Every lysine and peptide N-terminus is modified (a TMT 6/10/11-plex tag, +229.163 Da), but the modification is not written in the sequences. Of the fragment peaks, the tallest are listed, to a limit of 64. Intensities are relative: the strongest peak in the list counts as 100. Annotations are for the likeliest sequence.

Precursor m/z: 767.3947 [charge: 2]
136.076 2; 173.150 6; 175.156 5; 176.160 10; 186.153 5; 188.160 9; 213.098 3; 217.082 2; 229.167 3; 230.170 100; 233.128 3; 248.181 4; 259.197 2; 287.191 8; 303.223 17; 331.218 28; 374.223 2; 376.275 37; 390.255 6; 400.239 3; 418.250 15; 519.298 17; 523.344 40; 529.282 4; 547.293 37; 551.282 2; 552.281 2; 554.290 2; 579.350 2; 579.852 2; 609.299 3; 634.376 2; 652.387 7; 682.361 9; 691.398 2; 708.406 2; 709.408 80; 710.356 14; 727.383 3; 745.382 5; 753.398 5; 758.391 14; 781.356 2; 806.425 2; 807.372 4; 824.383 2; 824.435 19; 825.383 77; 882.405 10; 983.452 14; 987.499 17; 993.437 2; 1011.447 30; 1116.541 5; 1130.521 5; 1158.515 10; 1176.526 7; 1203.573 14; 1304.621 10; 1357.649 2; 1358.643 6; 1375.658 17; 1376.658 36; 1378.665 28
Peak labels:
| m/z | ion |
|---|---|
| 376.275 | y1 |
| 523.344 | y2 |
| 652.387 | y3 |
| 709.408 | y4 |
| 824.435 | y5 |
| 987.499 | y6 |
| 1116.541 | y7 |
| 1203.573 | y8 |
| 331.218 | b1 |
| 418.250 | b2 |
| 547.293 | b3 |
| 710.356 | b4 |
| 825.383 | b5 |
| 882.405 | b6 |
| 1011.447 | b7 |
| 1158.515 | b8 |
| 634.376 | y3-H2O |
| 691.398 | y4-H2O |
| 806.425 | y5-H2O |
| 400.239 | b2-H2O |
| 529.282 | b3-H2O |
| 807.372 | b5-H2O |
| 993.437 | b7-H2O |
| 303.223 | a1 |
| 390.255 | a2 |
| 519.298 | a3 |
| 682.361 | a4 |
| 983.452 | a7 |
| 1130.521 | a8 |
| 758.391 | parent-H2O²⁺ |
| 217.082 | internal SE |
| 136.076 | immonium Y |
| 230.170 | whole tag |
ID: TSEYDGEFK 0.99
Modifications: only the fixed ones | Chemical formula: C63[13C]8H106N12[15N]2O23 | Monoisotopic mass: 1532.7764 Da | Mass error: -1.0 ppm | Intensity explained: 77% | Source protein: Eukaryotic translation initiation factor 2 subunit 1 (eIF2alpha, P41374) | Position in protein: 260-268 | Protein's organism: Drosophila melanogaster | Neutral mass: 1532.775 Da | Order not fixed by the main ion series: none

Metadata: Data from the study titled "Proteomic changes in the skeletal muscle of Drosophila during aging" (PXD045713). In terms of species, the sample is from Drosophila melanogaster. Conditions of this sample: run type: fraction series; strain: w1118; material: thorax (skeletal muscle), male; mixed conditions: age 1 week and 8 weeks; fraction: 1. Protease for the digest: trypsin. The measurements used Orbitrap Fusion as the mass spectrometer and HCD for fragmentation.